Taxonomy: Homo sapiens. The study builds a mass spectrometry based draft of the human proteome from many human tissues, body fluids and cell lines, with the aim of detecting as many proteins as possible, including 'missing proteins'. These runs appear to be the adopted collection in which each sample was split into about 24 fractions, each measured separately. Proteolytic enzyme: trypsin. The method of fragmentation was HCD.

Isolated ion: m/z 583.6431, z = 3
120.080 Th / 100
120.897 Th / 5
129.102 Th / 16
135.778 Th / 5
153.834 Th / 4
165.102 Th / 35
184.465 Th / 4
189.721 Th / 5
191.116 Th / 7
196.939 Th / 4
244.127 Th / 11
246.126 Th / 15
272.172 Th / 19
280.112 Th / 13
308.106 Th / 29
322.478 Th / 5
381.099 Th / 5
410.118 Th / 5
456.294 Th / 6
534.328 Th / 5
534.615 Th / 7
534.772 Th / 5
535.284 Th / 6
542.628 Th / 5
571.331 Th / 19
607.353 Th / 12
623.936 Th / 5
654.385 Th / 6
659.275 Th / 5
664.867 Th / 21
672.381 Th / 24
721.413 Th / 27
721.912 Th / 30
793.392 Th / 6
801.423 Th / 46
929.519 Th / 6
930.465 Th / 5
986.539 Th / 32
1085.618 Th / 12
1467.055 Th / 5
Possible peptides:
- FC(cam)IDKVGKETWLPR | near certain, 99%
Modifications: carbamidomethylation on C2
Chemical formula: C80H125N21O21S
Explained intensity: 68%
Cleavages seen: 10 of 13
Protein's organism: Homo sapiens
Peak assignments: 120.08 Imm-F | 244.13 internal DK | 272.17 y2 | 280.11 a2 | 308.11 b2 | 534.62 y13³⁺ | 571.33 y4 | 607.35 y10²⁺ | 664.87 y11²⁺ | 672.38 y5 | 721.41 y12²⁺ | 721.91 y12²⁺ M+1 | 801.42 y6 | 929.52 y7 | 986.54 y8